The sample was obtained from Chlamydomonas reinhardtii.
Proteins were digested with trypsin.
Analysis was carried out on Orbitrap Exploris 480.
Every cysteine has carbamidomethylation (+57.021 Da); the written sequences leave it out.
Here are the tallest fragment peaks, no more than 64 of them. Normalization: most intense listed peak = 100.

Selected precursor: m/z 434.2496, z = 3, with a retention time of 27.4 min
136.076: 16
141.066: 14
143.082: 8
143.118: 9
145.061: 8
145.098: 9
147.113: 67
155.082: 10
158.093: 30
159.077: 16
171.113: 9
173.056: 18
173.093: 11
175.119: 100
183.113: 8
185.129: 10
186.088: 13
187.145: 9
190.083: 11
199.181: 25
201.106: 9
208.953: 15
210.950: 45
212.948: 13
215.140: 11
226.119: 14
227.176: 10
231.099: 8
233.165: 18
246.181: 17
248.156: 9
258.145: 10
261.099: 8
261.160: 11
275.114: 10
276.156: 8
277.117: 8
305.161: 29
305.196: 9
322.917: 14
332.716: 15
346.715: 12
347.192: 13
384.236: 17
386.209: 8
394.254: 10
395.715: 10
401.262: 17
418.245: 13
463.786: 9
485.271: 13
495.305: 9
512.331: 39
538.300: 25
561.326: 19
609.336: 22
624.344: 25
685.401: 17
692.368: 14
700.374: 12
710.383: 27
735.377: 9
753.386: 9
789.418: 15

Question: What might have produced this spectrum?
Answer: RLNKPMTLAEK (confidence 90%)

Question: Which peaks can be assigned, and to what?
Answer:
  147.113 y1
  248.156 b4-NH3²⁺
  258.145 y2-H2O
  276.156 y2
  305.196 b5²⁺
  347.192 y3
  384.236 b3
  386.209 y7-H2O²⁺
  495.305 b4-NH3
  512.331 b4
  561.326 y5
  692.368 y6
  789.418 y7